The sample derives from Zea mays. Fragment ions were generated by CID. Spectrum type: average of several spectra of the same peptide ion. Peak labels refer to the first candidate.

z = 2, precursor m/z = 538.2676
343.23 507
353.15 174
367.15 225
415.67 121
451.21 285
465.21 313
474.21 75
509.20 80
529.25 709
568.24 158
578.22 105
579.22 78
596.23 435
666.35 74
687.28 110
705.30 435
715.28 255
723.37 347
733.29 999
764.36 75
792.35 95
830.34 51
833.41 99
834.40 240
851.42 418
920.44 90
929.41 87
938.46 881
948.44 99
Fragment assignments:
| m/z | ion |
|---|---|
| 343.23 | y3 |
| 353.15 | b3 |
| 367.15 | b7^2+ |
| 415.67 | b8^2+ |
| 465.21 | b9^2+ |
| 529.25 | parent-H2O^2+ |
| 568.24 | a6 |
| 578.22 | b6-H2O |
| 579.22 | b6-H2O M+1 |
| 596.23 | b6 |
| 666.35 | y6 |
| 705.30 | a7 |
| 715.28 | b7-H2O |
| 723.37 | y7 |
| 733.29 | b7 |
| 830.34 | b8 |
| 833.41 | y8-H2O |
| 834.40 | y8-NH3 |
| 851.42 | y8 |
| 920.44 | y9-H2O |
| 929.41 | b9 |
| 938.46 | y9 |
Sequence: HSQGEGHPVK 99%
Modifications: none
Calculated mass: 1074.5207 Da
Share of listed intensity explained: 89%
Backbone bonds with an ion: 8 of 9